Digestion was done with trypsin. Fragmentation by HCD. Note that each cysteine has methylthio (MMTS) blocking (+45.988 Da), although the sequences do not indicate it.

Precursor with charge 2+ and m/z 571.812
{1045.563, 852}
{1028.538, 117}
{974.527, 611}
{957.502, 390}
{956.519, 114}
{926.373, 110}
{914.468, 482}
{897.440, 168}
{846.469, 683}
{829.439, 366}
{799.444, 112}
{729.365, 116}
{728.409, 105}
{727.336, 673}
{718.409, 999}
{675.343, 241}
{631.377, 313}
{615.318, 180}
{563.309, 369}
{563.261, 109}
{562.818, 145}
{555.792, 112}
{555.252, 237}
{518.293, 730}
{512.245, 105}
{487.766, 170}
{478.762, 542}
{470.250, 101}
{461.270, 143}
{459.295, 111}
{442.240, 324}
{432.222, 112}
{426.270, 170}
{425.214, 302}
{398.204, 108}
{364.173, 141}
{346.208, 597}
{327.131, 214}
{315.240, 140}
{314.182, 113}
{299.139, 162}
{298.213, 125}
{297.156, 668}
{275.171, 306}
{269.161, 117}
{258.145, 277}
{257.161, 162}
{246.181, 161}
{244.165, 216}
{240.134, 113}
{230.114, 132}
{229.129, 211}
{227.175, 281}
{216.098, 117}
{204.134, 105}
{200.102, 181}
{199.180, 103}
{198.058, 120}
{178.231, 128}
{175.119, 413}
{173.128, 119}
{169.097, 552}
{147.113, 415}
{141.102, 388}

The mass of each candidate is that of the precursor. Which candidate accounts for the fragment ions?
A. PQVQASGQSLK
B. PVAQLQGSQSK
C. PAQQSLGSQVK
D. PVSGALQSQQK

Option C. Matching b and y ions: 2 for A, 2 for B, 15 for C and 3 for D.

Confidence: 99%
Identified fragments: {"a2": 141.102, "y1": 147.113, "b2": 169.097, "AQ internal": 200.102, "QS internal": 216.098, "SLG-H2O internal": 240.134, "y2": 246.181, "SLG internal": 258.145, "a3": 269.161, "b3": 297.156, "b4": 425.214, "y4": 461.270, "y9-H2O++": 478.762, "y9++": 487.766, "b5": 512.245, "y5": 518.293, "y6": 631.377, "y7": 718.409, "y8-NH3": 829.439, "y8": 846.469, "b9": 897.440, "y9-H2O": 956.519, "y9-NH3": 957.502, "y9": 974.527, "y10-NH3": 1028.538, "y10": 1045.563}